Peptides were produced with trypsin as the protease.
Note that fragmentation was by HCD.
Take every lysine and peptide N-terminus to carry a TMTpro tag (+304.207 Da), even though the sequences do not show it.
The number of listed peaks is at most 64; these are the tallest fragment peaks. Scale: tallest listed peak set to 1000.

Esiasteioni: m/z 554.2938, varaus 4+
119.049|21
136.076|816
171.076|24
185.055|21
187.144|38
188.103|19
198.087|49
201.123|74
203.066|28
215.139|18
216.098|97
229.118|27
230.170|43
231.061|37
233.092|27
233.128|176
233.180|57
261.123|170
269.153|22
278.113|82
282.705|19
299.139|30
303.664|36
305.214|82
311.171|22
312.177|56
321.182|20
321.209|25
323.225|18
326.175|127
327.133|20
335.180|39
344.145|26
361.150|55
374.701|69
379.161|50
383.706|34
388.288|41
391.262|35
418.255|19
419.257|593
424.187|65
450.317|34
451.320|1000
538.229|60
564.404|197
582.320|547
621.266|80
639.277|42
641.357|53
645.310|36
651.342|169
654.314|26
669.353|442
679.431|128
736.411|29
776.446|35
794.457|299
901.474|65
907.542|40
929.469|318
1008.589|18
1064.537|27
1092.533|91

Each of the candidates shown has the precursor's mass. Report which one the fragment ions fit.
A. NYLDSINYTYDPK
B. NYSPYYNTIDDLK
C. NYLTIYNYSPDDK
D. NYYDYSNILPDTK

Pick B, NYSPYYNTIDDLK.

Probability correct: 0.99
Annotated peaks: 136.076 Imm-Y, 187.144 internal TI-CO, 188.103 internal NT-CO, 198.087 internal NT-H2O, 201.123 internal ID-CO, 203.066 internal DD-CO, 215.139 internal TI, 216.098 internal NT, 229.118 internal ID, 231.061 internal DD, 233.128 internal PY-CO, 261.123 internal PY, 278.113 internal YN, 282.705 y2^2, 299.139 internal YY-CO, 305.214 tag ion, 327.133 internal YY, 344.145 internal IDD, 361.150 internal YNT-H2O, 379.161 internal YNT, 391.262 a1, 419.257 b1, 424.187 internal PYY, 451.320 y1, 538.229 internal PYYN, 564.404 y2, 582.320 b2, 639.277 internal PYYNT, 641.357 a3, 651.342 b3-H2O, 669.353 b3, 679.431 y3, 776.446 y4-H2O, 794.457 y4, 901.474 a5, 907.542 y5, 929.469 b5, 1008.589 y6, 1064.537 a6, 1092.533 b6